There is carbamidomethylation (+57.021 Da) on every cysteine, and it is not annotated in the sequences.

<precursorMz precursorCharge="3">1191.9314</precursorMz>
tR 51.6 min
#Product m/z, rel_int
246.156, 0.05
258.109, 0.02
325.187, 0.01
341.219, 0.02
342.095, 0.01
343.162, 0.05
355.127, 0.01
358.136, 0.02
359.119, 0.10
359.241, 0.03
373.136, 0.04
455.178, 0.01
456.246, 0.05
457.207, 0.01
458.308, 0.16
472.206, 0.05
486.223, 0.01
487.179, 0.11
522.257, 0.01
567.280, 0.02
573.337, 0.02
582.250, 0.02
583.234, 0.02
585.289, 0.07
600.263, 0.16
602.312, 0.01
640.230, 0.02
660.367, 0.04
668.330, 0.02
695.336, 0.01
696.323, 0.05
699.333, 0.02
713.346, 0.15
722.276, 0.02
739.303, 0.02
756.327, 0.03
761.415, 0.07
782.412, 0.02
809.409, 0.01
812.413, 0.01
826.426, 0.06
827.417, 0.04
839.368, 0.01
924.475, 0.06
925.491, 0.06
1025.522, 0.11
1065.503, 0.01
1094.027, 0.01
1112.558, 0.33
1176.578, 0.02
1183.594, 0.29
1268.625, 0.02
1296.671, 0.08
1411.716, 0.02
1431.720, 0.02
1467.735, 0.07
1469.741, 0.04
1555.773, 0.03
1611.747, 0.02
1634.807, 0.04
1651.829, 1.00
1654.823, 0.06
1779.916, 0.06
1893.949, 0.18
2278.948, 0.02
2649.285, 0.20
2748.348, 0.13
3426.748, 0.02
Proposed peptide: IINDEQIVNGQNNEVNKPSGNLASTYTSDVIAR
Estimated confidence: 99%
Modifications: none
Molecular formula: C150H245N45O56
Calculated mass: 3572.7707 Da
Mass error: +0.5 ppm
Share of listed intensity explained: 84%
What each peak is:
mz,ion
246.156,y2
258.109,internal-EQ
341.219,b3
343.162,internal-IND
355.127,internal-DEQ-H2O
358.136,internal-NNE
359.119,internal-NDE
359.241,y3
373.136,internal-DEQ
456.246,b4
457.207,internal-NNEV
458.308,y4
472.206,internal-INDE
486.223,internal-DEQI
487.179,internal-NDEQ
567.280,b5-H2O
573.337,y5
585.289,b5
660.367,y6
695.336,b6-H2O
696.323,b6-NH3
713.346,b6
761.415,y7
809.409,b7-NH3
826.426,b7
924.475,y8
925.491,b8
1025.522,y9
1112.558,y10
1183.594,y11
1296.671,y12
1467.735,y14
1634.807,y16-NH3
1651.829,y16
1779.916,y17
1893.949,y18
2649.285,y25
2748.348,y26

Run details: The analysed material came from Schistosoma mansoni. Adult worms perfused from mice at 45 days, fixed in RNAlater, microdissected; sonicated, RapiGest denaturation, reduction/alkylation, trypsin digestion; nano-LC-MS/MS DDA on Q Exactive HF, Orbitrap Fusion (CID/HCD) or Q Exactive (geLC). Sample details: material: esophageal fragment; time: adult, 45 days after mouse infection. Enzymatic digestion was performed using trypsin.